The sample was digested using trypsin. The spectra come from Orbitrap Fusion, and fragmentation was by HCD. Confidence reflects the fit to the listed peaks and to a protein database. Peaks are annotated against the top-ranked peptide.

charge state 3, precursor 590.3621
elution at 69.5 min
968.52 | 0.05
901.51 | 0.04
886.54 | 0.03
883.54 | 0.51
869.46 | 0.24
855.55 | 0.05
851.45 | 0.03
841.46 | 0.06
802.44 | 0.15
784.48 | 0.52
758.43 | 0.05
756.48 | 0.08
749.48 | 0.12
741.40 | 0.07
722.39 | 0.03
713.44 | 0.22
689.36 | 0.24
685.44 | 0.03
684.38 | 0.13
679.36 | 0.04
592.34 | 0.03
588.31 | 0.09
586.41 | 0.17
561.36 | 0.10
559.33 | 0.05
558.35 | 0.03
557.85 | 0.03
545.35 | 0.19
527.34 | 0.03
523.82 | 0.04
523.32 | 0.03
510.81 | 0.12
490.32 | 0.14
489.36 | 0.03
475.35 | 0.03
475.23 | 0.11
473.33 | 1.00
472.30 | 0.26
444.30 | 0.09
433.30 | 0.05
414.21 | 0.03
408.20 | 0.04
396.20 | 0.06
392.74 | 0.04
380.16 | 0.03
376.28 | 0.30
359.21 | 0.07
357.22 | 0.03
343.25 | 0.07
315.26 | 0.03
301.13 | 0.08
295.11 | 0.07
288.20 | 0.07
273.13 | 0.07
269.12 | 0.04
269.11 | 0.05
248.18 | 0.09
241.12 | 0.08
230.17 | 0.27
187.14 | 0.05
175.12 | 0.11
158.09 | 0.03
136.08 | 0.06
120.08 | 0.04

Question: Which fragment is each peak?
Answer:
- 376.28: y1
- 473.33: y2
- 586.41: y3
- 749.48: y4
- 886.54: y5
- 343.25: b1
- 444.30: b2
- 545.35: b3
- 713.44: b5
- 784.48: b6
- 883.54: b7
- 510.81: b8^2
- 592.34: b9^2
- 527.34: b3-18
- 315.26: a1
- 685.44: a5
- 756.48: a6
- 855.55: a7
- 273.13: internal HY-28
- 301.13: internal HY
- 414.21: internal HYI
- 136.08: imm. Y
- 230.17: whole tag

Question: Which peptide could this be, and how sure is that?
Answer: (+229.16)-LTTPAAVHYIPK(+229.16)
P(correct): 99%